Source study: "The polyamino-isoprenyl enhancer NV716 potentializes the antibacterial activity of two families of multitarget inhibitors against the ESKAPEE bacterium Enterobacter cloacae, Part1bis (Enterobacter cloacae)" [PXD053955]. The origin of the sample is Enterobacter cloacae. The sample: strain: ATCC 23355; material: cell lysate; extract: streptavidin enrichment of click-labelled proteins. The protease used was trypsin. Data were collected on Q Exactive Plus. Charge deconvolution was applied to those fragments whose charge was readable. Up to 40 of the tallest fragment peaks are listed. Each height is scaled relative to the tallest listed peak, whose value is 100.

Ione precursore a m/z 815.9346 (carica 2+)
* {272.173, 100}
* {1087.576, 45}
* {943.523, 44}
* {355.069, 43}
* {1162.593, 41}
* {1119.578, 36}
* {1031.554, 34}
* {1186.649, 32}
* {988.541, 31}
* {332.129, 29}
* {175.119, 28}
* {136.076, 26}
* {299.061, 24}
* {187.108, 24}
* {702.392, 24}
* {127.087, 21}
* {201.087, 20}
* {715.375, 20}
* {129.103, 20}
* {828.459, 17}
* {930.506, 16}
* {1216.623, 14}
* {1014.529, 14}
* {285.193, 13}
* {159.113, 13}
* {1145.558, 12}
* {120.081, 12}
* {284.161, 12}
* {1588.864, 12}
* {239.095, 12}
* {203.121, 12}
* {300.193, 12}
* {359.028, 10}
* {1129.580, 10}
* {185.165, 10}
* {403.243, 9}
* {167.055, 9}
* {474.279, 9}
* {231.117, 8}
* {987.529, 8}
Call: EAMIVTSALSIQDPR
Probability correct: 0.90
Elemental formula: C69H119N19O24S; Monoisotopic mass: 1629.8396 Da; Backbone bonds with an ion: 8 of 14; From protein: RNA helicase (hrpA, A0A7H8UH52); Residues: 517-531
Fragment ions:
175.12: y1+
201.09: b2+
272.17: y2+
332.13: b3+
715.38: y6+
828.46: y7+
1087.58: y10+
1186.65: y11+